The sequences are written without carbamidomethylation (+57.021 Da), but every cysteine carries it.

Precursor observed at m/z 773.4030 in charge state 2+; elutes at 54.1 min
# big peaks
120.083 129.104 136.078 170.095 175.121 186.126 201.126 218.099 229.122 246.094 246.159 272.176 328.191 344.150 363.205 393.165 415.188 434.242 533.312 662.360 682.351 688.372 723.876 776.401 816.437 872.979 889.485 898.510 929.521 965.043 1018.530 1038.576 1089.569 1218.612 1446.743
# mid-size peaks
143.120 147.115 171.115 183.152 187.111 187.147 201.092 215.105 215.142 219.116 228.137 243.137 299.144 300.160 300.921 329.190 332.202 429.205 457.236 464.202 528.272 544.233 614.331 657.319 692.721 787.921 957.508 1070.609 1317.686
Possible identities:
#1 IDVEAELNEVASTR (confidence 99%)
Modified residues: none; Elemental formula: C64H108N18O26; Calculated monoisotopic mass: 1544.7682 Da; Intensity explained: 42%; Species: Brochothrix thermosphacta; Residues the ladder does not order: I1-D2, S12-T13
Assigned peaks: 229.12 is b2; 1089.57 is y10; 889.49 is y8; 776.40 is y7; 1018.53 is y9; 1218.61 is y11; 434.24 is y4; 201.13 is a2; 328.19 is b3; 533.31 is y5; 175.12 is y1; 363.21 is y3; 415.19 is internal DVEA; 344.15 is internal DVE; 662.36 is y6; 657.32 is b6; 457.24 is b4; 1317.69 is y12; 300.16 is internal VEA; 528.27 is b5; 429.21 is internal VEAE

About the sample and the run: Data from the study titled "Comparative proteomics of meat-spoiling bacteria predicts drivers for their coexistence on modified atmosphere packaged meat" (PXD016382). Sample conditions: material: bacterial cells; medium: meat simulation medium; time: exponential growth phase. enzyme=trypsin. These are HCD spectra acquired on Q Exactive HF-X.